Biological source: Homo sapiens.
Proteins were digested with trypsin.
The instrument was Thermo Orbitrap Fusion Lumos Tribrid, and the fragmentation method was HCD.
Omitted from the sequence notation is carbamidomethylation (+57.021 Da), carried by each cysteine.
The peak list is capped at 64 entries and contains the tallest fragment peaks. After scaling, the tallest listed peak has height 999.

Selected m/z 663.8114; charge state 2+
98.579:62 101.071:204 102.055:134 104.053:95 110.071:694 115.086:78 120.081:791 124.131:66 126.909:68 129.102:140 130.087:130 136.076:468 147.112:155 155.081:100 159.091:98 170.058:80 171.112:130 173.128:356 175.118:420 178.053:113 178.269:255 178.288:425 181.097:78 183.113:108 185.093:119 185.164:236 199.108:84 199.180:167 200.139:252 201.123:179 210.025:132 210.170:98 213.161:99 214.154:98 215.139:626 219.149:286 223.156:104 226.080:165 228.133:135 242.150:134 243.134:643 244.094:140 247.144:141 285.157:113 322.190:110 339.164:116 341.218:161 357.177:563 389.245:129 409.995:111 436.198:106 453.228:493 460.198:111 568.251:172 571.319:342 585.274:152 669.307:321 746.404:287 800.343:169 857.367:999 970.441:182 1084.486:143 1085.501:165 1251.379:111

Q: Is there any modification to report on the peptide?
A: No.

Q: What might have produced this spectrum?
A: LENLGMTDMFR (confidence 99%)

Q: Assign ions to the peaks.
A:
m/z 102.055: immonium E
m/z 104.053: immonium M
m/z 120.081: immonium F
m/z 171.112: internal LG
m/z 175.118: y1
m/z 200.139: internal NL-CO
m/z 215.139: a2
m/z 226.080: internal EN-H2O
m/z 228.133: internal NL
m/z 243.134: b2
m/z 244.094: internal EN
m/z 285.157: internal NLG
m/z 322.190: y2
m/z 339.164: b3-H2O
m/z 357.177: b3
m/z 436.198: y3-NH3
m/z 453.228: y3
m/z 568.251: y4
m/z 669.307: y5
m/z 800.343: y6
m/z 857.367: y7
m/z 970.441: y8
m/z 1084.486: y9

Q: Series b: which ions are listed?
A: b2 and b3.

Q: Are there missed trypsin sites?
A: The peptide contains none.

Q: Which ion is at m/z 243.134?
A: m/z 243.134 is b2: the first 2 residues (LE), charge 1+.